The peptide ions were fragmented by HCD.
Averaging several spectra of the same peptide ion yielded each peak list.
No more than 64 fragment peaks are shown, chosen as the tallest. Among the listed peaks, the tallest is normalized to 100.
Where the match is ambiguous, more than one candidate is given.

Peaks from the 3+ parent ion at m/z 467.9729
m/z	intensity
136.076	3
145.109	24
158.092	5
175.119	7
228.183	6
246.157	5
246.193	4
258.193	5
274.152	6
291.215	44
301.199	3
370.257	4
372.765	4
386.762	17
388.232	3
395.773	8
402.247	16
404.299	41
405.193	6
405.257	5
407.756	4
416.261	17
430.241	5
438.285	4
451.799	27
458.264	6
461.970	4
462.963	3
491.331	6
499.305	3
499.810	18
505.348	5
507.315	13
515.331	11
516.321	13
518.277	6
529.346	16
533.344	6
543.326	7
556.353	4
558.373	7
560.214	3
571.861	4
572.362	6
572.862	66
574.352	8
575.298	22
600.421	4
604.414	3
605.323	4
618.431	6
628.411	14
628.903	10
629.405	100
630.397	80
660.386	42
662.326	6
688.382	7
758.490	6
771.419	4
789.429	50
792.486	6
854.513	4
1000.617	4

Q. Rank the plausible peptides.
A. (+144.10)-IIEK(+144.10)PEIK(+144.10) [confident]

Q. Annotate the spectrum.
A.
630.397  y4
572.862  y7^2
291.215  y1
404.299  y2
451.799  y5^2
145.109  whole tag
499.810  b6^2
386.762  b4^2
402.247  int(EK(+144.10))
516.321  y6^2
507.315  y6-H2O^2
515.331  y3-H2O
533.344  y3
258.193  b1
461.970  precursor-H2O^3
370.257  int(K(+144.10)P)
556.353  b7^2
499.305  int(EK(+144.10)P)

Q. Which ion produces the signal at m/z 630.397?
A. The signal at m/z 630.397 is annotated y4: the last 4 residues (PEIK), charge 1+.